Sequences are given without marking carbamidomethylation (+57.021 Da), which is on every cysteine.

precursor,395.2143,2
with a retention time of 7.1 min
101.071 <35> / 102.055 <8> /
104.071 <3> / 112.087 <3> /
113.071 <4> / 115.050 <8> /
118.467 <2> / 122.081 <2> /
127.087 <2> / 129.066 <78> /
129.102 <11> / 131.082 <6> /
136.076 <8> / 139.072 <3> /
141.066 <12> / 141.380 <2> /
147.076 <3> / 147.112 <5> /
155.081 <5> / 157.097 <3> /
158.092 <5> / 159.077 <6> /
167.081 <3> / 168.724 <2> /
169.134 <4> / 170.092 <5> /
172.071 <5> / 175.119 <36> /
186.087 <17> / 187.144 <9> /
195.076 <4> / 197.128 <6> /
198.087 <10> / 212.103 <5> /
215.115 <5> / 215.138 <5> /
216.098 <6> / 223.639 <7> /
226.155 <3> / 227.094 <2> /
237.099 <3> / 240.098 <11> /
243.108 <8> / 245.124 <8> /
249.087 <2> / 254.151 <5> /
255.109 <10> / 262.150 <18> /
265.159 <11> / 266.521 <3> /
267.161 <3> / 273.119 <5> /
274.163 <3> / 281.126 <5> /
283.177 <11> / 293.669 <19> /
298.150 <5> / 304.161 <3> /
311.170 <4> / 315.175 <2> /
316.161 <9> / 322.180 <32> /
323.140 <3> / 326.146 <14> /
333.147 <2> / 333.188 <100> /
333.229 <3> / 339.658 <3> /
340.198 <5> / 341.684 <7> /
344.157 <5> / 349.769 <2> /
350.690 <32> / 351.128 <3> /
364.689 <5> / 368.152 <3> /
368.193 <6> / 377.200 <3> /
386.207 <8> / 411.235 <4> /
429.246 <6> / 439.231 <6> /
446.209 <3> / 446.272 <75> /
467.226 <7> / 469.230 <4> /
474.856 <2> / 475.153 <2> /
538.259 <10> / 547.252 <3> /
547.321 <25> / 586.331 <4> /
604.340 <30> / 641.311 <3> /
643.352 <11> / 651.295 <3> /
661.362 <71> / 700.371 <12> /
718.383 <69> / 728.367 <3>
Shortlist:
1) AGGGTIASR - almost certain
Mods: none
Chemical formula: C31H56N12O12
Share of listed intensity explained: 78%
Neutral mass: 788.414 Da
Residues whose order the peaks leave open: none
Interpreted peaks: 101.071 -> a2 | 112.087 -> Imm-R-NH3 | 115.050 -> int GG | 129.066 -> b2 | 131.082 -> int GT-CO | 141.066 -> int GT-H2O | 158.092 -> a3 | 159.077 -> int GT | 172.071 -> int GGG | 175.119 -> y1 | 186.087 -> b3 | 187.144 -> int TI-CO | 197.128 -> int TI-H2O | 198.087 -> int GGT-H2O | 215.115 -> a4 | 215.138 -> int TI | 216.098 -> int GGT | 223.639 -> y4²⁺ | 243.108 -> b4 | 245.124 -> y2-NH3 | 262.150 -> y2 | 265.159 -> y5-H2O²⁺ | 273.119 -> int GGGT | 274.163 -> y5²⁺ | 293.669 -> y6-H2O²⁺ | 315.175 -> y3-H2O | 316.161 -> y3-NH3 | 322.180 -> y7-H2O²⁺ | 326.146 -> b5-H2O | 333.188 -> y3 | 344.157 -> b5 | 350.690 -> y8-H2O²⁺ | 386.207 -> prec-H2O²⁺ | 429.246 -> y4-NH3 | 439.231 -> b6-H2O | 446.272 -> y4 | 547.321 -> y5 | 586.331 -> y6-H2O | 604.340 -> y6 | 643.352 -> y7-H2O | 661.362 -> y7 | 700.371 -> y8-H2O | 718.383 -> y8

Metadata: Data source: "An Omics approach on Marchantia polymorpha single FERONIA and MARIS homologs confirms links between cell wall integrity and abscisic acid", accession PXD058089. The material is from Marchantia polymorpha. Sample conditions: run type: fraction series; material: thallus with rhizoids; pooled conditions: Tak-1, Tak-2, Mpfer-1, Mpmri-1; extract: strong cation exchange fractionation; fraction: SCX fraction 6. Protease: trypsin. Spectra were acquired by HCD fragmentation; the instrument was Q Exactive Plus.